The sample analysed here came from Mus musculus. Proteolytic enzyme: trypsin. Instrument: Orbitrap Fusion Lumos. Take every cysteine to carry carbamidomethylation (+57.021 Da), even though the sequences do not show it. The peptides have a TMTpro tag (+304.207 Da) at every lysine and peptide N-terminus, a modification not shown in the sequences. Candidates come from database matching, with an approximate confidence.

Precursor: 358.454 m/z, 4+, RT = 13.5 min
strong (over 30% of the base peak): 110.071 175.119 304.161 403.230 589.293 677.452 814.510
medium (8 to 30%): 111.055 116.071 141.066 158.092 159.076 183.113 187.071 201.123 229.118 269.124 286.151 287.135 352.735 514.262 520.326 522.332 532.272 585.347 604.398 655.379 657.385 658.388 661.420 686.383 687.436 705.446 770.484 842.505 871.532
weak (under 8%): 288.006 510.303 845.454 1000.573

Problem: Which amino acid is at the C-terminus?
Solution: Arginine, written R.

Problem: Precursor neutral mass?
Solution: Neutral mass = 4 × (m/z − 1.00728) = 1429.787 Da.

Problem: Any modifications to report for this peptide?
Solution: Nope.

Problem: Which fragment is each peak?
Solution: 814.510 is a5; 110.071 is imm H; 677.452 is a4; 175.119 is y1; 589.293 is y5; 705.446 is b4; 842.505 is b5; 514.262 is y9 2+; 158.092 is y1-NH3; 604.398 is b3; 687.436 is b4-H2O

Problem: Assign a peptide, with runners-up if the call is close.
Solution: {"VLSTHLDDAR": "high"}

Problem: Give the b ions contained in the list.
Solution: b3, b4 and b5.

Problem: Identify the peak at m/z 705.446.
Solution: At m/z 705.446 the ion is b4, which denotes the first 4 residues (VLST), charge 1+.